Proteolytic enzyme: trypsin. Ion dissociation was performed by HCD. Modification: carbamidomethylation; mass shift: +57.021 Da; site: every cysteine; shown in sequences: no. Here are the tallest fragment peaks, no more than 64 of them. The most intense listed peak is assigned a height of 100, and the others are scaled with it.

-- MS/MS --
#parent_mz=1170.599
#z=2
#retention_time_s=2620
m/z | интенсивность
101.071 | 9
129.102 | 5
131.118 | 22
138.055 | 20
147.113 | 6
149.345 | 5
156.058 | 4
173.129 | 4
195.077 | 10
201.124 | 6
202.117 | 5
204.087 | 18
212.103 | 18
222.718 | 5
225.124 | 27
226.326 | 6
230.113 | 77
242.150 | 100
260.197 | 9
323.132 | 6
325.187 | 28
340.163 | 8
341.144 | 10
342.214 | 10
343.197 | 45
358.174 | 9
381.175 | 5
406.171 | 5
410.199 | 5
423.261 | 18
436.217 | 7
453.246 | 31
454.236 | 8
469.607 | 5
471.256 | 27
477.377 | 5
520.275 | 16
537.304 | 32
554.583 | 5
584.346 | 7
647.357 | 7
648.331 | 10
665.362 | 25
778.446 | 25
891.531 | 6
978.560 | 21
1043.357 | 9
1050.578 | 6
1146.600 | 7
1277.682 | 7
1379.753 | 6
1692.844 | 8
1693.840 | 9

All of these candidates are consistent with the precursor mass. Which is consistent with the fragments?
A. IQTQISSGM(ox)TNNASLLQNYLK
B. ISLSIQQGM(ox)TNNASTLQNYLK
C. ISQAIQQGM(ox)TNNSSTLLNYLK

Choice A (IQTQISSGM(ox)TNNASLLQNYLK). b and y ions that find a matching peak: 13 for A, 7 for B and 5 for C.

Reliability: 0.99
Peak labels: 147.113 = y1+ +K | 260.197 = y2+ +L | 423.261 = y3+ +Y | 537.304 = y4+ +N | 665.362 = y5+ +Q | 778.446 = y6+ +L | 891.531 = y7+ +L | 978.560 = y8+ +S | 1277.682 = y11+ +NNA | 242.150 = b2+ +IQ | 343.197 = b3+ +T | 471.256 = b4+ +Q | 584.346 = b5+ +I | 129.102 = y1-H2O+ | 520.275 = y4-NH3+ | 648.331 = y5-NH3+ | 225.124 = b2-NH3+ | 325.187 = b3-H2O+ | 453.246 = b4-H2O+ | 173.129 = internal-IS-CO | 201.124 = internal-IS | 212.103 = internal-QT-H2O | 230.113 = internal-QT | 340.163 = internal-QTQ-H2O | 358.174 = internal-QTQ | 406.171 = internal-QNY | 101.071 = imm. Q